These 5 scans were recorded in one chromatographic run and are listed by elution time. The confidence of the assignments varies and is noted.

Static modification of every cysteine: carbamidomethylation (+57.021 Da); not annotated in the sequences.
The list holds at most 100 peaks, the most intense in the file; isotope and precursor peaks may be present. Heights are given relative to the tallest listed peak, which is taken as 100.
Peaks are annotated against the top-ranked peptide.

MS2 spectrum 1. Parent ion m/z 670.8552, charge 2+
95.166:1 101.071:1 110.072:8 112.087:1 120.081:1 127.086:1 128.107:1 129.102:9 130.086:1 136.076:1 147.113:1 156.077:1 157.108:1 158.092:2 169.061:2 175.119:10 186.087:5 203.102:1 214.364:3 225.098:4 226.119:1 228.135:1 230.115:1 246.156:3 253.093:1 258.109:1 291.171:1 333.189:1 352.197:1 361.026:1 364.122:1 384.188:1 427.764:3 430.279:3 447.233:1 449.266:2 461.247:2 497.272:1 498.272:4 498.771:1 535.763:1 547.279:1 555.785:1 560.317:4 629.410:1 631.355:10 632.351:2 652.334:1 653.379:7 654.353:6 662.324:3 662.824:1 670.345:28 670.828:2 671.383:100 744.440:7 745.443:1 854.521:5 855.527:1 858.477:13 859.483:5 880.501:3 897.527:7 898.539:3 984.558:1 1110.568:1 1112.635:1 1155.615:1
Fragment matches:
175.119 → y1 +R
246.156 → y2 +A
430.279 → y4 +AI
897.527 → y8
449.266 → y8++
984.558 → y9 +S
1155.615 → y11 +GN
186.087 → b2 +GQ
157.108 → y1-H2O
880.501 → y8-NH3
169.061 → b2-NH3
225.098 → b3-H2O
158.092 → a2
384.188 → int. SPQA
101.071 → imm. Q
112.087 → imm. R-NH3
898.539 → y8 isotope
Peptide call: GQGNSPQAK(+43.01)AIAR
Confidence in the match: 0.65
Alternative assignments: nothing close

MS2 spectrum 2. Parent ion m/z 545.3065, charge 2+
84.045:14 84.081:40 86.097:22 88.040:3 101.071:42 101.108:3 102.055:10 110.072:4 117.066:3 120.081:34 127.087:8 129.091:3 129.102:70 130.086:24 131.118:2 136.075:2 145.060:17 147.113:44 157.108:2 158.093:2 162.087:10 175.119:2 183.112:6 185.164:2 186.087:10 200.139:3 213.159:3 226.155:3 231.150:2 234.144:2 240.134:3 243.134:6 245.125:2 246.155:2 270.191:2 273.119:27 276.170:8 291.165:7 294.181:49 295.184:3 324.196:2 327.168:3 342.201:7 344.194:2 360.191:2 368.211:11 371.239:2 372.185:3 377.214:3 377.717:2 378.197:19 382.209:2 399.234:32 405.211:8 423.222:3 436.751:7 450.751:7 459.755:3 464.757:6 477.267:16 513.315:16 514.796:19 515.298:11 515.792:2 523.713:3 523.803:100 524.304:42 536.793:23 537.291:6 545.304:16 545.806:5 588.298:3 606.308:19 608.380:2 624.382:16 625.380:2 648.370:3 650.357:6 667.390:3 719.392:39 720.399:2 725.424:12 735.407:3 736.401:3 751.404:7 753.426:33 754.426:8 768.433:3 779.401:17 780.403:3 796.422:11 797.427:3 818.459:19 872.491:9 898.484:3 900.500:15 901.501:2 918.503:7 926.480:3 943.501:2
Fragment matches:
147.113 → y1 +K
294.181 → y2 +F
423.222 → y3 +E
270.191 → b2 +RL
399.234 → b3 +E
667.390 → b5 +PK(+43.01)
796.422 → b6 +E
943.501 → b7 +F
129.102 → y1-H2O
130.086 → y1-NH3
276.170 → y2-H2O
405.211 → y3-H2O
382.209 → b3-NH3
240.134 → b4-NH3++
650.357 → b5-NH3
779.401 → b6-NH3
926.480 → b7-NH3
371.239 → a3
768.433 → a6
536.793 → parent-NH3++
545.304 → parent++
84.045 → imm. E-H2O
84.081 → imm. K-NH3
86.097 → imm. L/I
101.108 → imm. K
102.055 → imm. E
120.081 → imm. F
295.184 → y2 isotope
537.291 → parent-NH3++ isotope
545.806 → parent++ isotope
780.403 → b6-NH3 isotope
797.427 → b6 isotope
Peptide call: RLEPK(+43.01)EFK
Confidence in the match: 0.90
Alternative assignments: nothing close

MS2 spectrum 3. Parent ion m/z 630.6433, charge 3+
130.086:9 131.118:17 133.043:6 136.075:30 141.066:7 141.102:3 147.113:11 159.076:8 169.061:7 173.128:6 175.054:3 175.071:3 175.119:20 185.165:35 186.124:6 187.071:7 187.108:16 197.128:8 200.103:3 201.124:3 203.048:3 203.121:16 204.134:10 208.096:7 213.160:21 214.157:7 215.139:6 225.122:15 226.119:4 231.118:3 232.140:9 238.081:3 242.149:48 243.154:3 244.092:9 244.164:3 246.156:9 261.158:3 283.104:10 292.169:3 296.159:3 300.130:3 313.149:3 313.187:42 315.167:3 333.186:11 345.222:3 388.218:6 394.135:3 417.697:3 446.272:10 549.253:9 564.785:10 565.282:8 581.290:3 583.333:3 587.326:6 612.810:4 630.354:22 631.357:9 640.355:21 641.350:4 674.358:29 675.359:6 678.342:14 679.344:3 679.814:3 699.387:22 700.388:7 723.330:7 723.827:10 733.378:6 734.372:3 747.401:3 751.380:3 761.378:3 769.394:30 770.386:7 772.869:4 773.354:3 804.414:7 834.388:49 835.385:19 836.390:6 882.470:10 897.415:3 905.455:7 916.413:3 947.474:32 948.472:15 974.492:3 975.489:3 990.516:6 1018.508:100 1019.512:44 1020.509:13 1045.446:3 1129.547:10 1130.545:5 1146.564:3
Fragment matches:
147.113 → y1 +K
204.134 → y2 +G
549.253 → y5 +SEE
733.378 → y7 +AL
804.414 → y8 +A
905.455 → y9 +T
1129.547 → y11 +SH
679.814 → y14++ +GGD
723.330 → y15++ +S
772.869 → y16++ +V
213.160 → b2 +IV
587.326 → b6
130.086 → y1-NH3
186.124 → y2-H2O
187.108 → y2-NH3
315.167 → y3-H2O
185.165 → a2
723.827 → y15++ isotope
1130.545 → y11 isotope
Peptide call: IVMVSGGDSHTAALSEEGK via the M+2 peak
Confidence in the match: 0.99
Alternative assignments: nothing close

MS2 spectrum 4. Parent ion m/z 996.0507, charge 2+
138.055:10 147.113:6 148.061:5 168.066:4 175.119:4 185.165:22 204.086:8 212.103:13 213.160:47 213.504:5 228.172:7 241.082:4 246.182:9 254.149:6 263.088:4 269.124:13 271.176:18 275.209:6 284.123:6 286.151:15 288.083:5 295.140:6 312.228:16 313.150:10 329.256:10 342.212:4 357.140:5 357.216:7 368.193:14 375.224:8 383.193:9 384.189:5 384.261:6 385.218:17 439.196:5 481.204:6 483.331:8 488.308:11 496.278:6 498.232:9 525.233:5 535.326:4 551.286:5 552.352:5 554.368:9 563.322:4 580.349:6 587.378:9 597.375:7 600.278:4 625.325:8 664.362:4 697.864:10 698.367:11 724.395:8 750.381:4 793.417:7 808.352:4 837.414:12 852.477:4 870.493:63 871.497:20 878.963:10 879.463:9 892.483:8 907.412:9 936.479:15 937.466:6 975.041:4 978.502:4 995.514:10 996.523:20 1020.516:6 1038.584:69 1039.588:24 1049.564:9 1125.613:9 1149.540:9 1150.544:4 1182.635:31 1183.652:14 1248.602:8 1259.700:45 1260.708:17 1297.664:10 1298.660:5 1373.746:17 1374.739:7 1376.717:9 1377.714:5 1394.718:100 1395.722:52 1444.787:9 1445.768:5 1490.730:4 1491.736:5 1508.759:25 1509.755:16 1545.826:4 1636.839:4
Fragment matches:
147.113 → y1 +K
246.182 → y2 +V
375.224 → y3 +E
488.308 → y4 +I
587.378 → y5 +V
870.493 → y8 +PGE
1038.584 → y10 +PA
1125.613 → y11 +S
1182.635 → y12 +G
1297.664 → y13 +D
1394.718 → y14 +P
697.864 → y14++
1508.759 → y15 +N
213.160 → b2 +VI
312.228 → b3 +V
483.331 → b4 +K(+43.01)
597.375 → b5 +N
228.172 → y2-H2O
357.216 → y3-H2O
852.477 → y8-H2O
1376.717 → y14-H2O
1491.736 → y15-NH3
580.349 → b5-NH3
936.479 → b9-NH3
185.165 → a2
212.103 → int. NP
271.176 → int. VK(+43.01)
284.123 → int. PGE
286.151 → int. K(+43.01)N
313.150 → int. GSPA
357.140 → int. PDGS
383.193 → int. PGEV
384.261 → int. IVK(+43.01)
385.218 → int. VK(+43.01)N
496.278 → int. PGEVI
498.232 → int. K(+43.01)NPD
525.233 → int. PDGSPA
551.286 → int. PAPGEV
698.367 → y14++ isotope
871.497 → y8 isotope
1039.588 → y10 isotope
1298.660 → y13 isotope
1377.714 → y14-H2O isotope
1395.722 → y14 isotope
1509.755 → y15 isotope
Peptide call: VIVK(+43.01)NPDGSPAPGEVIEVK
Confidence in the match: 0.90
Alternative assignments: nothing close

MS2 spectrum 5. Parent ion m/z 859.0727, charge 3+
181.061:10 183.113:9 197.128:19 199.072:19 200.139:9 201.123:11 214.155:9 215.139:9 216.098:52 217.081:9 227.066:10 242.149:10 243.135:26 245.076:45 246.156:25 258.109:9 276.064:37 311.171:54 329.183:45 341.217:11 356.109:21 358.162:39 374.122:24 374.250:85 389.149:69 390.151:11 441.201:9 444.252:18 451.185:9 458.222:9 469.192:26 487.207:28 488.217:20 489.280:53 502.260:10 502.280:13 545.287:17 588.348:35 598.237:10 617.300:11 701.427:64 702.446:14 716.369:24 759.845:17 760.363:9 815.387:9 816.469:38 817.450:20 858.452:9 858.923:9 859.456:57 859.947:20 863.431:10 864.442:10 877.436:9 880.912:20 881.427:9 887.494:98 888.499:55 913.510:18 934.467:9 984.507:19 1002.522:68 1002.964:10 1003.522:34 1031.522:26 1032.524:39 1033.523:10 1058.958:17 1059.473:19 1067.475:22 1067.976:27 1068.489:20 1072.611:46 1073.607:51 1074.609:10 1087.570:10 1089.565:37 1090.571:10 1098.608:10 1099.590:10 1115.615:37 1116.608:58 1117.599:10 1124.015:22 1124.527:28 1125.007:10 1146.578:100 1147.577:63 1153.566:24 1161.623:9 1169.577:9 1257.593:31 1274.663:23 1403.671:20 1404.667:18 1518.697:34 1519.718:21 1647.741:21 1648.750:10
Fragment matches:
246.156 → y2 +AR
374.250 → y3 +K
489.280 → y4 +D
588.348 → y5 +V
701.427 → y6 +L
816.469 → y7 +D
887.494 → y8 +A
444.252 → y8++
1002.522 → y9 +N(+0.98)
1089.565 → y10 +S
545.287 → y10++
1146.578 → y11 +G
1403.671 → y13 +EQ
1518.697 → y14 +D
759.845 → y14++
1647.741 → y15 +E
880.912 → y16++ +L
1002.964 → y18++ +DE
1067.475 → y19++ +E
1124.015 → y20++ +L
201.123 → b2 +IS
329.183 → b3 +Q
815.387 → b7
984.507 → y9-H2O
1257.593 → y12-NH3
1058.958 → y19-NH3++
183.113 → b2-H2O
311.171 → b3-H2O
200.139 → int. KA
214.155 → int. QL-CO
215.139 → int. LE-CO
216.098 → int. SQ
217.081 → int. ED-CO
227.066 → int. ED-H2O
242.149 → int. QL
243.135 → int. LE
245.076 → int. ED
258.109 → int. EQ
356.109 → int. EDE-H2O
358.162 → int. LED
374.122 → int. EDE
458.222 → int. SQLE
487.207 → int. LEDE
888.499 → y8 isotope
1003.522 → y9 isotope
1067.976 → y19++ isotope
1090.571 → y10 isotope
1147.577 → y11 isotope
1404.667 → y13 isotope
1648.750 → y15 isotope
Peptide call: ISQLEDELEDEQGSN(+0.98)ADLVDKAR
Confidence in the match: 0.99
Alternative assignments: nothing close

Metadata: Organism(s): Dreissena polymorpha. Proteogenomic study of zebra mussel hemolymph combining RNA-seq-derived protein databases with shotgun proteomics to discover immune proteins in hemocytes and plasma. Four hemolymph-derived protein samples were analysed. Digestion was done with trypsin. MS/MS acquired on Q Exactive.